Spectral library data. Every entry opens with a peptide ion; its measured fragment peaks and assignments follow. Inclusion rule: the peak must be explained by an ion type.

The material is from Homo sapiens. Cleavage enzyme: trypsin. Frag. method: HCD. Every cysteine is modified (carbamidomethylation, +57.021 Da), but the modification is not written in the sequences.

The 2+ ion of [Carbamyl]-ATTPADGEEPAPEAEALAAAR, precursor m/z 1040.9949
115.05; 2 b1
141.10; 2 int. PA-28
169.10; 5 int. PA
175.12; 9 y1
198.09; 18 b2-18
216.10; 7 b2
246.16; 9 y2
270.14; 2 int. TPA
284.12; 17 int. PAD
298.14; 3 int. EPA
299.13; 42 b3-18
317.15; 11 b3
317.19; 10 y3
341.15; 8 int. PADG
388.23; 12 y4
396.19; 2 b4-18
414.20; 2 b4
431.14; 2 int. DGEE
470.19; 24 int. PADGE
485.24; 2 b5
501.31; 4 y5
572.35; 5 y6
599.23; 47 int. PADGEE
701.39; 3 y7
772.43; 4 y8
786.32; 2 b8
873.92; 7 y18-18^2
882.92; 76 y18^2
924.94; 2 y19-17^2
933.45; 9 y19^2
975.46; 2 y20-17^2
983.96; 2 y20^2
984.47; 4 y20^2 isotope
998.53; 29 y10
1069.56; 4 y11
1166.62; 100 y12
1277.65; 2 y13-18
1278.65; 3 y13-18 isotope
1295.66; 21 y13
1424.70; 5 y14
1481.72; 13 y15
1596.75; 8 y16
1667.77; 2 y17
1764.84; 25 y18
Probability: 0.99

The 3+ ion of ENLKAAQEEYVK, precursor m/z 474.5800
101.07; 11 imm(Q)
102.06; 20 a1
129.10; 100 y1-18
130.09; 24 y1-17
136.08; 58 imm(Y)
147.11; 28 y1
226.08; 4 b2-18
246.18; 8 y2
409.25; 5 y3
609.34; 4 b6-18
610.32; 3 b6-17
649.32; 3 y5-18
667.33; 5 y5
778.36; 5 y6-17
866.43; 2 y7
937.46; 3 y8
Probability: 0.99